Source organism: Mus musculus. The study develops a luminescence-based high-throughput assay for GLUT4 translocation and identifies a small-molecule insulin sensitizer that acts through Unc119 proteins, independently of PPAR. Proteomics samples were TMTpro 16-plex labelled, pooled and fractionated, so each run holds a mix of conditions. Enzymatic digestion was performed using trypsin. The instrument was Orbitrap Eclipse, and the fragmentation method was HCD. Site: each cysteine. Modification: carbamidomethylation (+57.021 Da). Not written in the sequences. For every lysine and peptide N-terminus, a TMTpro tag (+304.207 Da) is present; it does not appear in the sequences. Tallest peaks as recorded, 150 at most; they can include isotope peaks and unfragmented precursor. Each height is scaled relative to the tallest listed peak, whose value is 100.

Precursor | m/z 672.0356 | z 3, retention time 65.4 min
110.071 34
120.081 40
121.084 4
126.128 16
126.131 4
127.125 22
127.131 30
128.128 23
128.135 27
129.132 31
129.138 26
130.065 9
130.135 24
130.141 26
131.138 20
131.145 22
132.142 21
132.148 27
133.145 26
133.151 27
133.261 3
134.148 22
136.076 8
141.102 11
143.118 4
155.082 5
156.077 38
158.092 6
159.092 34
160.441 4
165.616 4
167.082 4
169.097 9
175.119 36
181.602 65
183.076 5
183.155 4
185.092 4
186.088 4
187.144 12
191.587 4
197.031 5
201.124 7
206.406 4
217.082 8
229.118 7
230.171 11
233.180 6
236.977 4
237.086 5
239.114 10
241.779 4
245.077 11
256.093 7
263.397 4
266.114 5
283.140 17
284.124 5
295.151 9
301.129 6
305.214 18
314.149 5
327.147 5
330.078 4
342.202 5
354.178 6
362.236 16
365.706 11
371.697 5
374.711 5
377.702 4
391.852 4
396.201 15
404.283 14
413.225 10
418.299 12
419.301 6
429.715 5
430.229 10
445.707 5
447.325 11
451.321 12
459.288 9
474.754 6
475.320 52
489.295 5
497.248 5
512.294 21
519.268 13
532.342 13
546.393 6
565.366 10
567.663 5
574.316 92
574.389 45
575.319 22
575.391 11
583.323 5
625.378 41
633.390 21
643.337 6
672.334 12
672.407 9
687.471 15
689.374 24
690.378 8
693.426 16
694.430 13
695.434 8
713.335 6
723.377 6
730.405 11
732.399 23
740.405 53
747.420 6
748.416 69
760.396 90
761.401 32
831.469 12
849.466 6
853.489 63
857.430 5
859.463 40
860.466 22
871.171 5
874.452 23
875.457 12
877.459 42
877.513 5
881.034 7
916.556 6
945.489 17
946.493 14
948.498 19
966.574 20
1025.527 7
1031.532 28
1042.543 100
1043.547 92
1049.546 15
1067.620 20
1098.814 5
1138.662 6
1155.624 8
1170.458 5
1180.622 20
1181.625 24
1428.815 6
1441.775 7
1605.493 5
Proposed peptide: PGDWVIPANAGLGTWR
Estimated probability: 99%
Mods: only the fixed ones | Bond coverage: 10 of 15 | Organism: Mus musculus | Residues the ladder does not order: P1-G2, N9-A10, G11-L12, G13-W15
Ion assignments: 175.119 is y1, 519.268 is y4, 689.374 is y6, 874.452 is y8, 945.489 is y9, 1042.543 is y10, 1155.624 is y11, 459.288 is b2, 574.316 is b3, 760.396 is b4, 859.463 is b5, 158.092 is y1-NH3, 857.430 is y8-NH3, 732.399 is a4, 831.469 is a5, 283.140 is internal PAN, 354.178 is internal PANA, 159.092 is imm(W), 305.214 is intact tag, 126.128 is reporter ion, 126.131 is reporter ion, 127.125 is reporter ion, 127.131 is reporter ion, 128.128 is reporter ion, 128.135 is reporter ion, 129.132 is reporter ion, 129.138 is reporter ion, 130.135 is reporter ion, 130.141 is reporter ion, 131.138 is reporter ion, 131.145 is reporter ion, 132.142 is reporter ion, 132.148 is reporter ion, 133.145 is reporter ion, 133.151 is reporter ion, 134.148 is reporter ion, 575.319 is b3+i, 690.378 is y6+i, 761.401 is b4+i, 860.466 is b5+i, 875.457 is y8+i, 946.493 is y9+i, 1043.547 is y10+i